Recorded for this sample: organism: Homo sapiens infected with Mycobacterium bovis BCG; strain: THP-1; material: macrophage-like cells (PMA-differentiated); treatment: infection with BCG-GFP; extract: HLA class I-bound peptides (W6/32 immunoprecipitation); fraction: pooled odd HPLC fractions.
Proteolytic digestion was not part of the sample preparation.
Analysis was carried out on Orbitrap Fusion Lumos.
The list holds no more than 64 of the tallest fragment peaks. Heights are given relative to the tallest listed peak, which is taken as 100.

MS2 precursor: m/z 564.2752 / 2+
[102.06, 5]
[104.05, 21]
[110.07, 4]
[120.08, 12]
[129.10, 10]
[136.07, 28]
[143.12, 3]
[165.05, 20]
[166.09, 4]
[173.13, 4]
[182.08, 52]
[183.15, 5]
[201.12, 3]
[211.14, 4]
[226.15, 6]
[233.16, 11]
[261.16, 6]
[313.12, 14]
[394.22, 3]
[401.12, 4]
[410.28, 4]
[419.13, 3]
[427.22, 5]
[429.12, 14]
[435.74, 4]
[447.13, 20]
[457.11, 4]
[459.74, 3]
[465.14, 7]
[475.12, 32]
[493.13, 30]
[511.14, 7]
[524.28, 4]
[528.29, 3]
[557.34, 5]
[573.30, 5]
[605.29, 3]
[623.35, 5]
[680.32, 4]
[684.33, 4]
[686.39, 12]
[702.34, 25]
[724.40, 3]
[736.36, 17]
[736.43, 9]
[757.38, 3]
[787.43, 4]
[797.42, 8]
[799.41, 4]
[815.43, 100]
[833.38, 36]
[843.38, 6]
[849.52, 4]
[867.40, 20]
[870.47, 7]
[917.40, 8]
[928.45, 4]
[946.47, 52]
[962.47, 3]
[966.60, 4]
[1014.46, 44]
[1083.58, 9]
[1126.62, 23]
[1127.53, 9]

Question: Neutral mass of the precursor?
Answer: With 1.00728 as the proton mass, (m/z − 1.00728) × 2 = 1126.536 Da.

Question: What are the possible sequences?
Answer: LPKAFEEMY - firm, 99%

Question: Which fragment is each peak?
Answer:
- y1, 182.08
- y2, 313.12
- y7, 917.40
- y8, 1014.46
- b2, 211.14
- b4, 410.28
- b5, 557.34
- b6, 686.39
- b7, 815.43
- b8, 946.47
- b7-H2O, 797.42
- b8-H2O, 928.45
- a2, 183.15
- a7, 787.43
- p, 1127.53
- internal PK, 226.15
- internal PKAFE, 573.30
- internal PKAFEE, 702.34
- imm E, 102.06
- imm M, 104.05
- imm F, 120.08
- imm Y, 136.07

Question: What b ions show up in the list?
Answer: b2, b4, b5, b6, b7 and b8.

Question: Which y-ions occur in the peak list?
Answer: y1, y2, y7 and y8.

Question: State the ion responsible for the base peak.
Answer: The m/z 815.43 peak is b7, meaning the first 7 residues (LPKAFEE), charge 1+.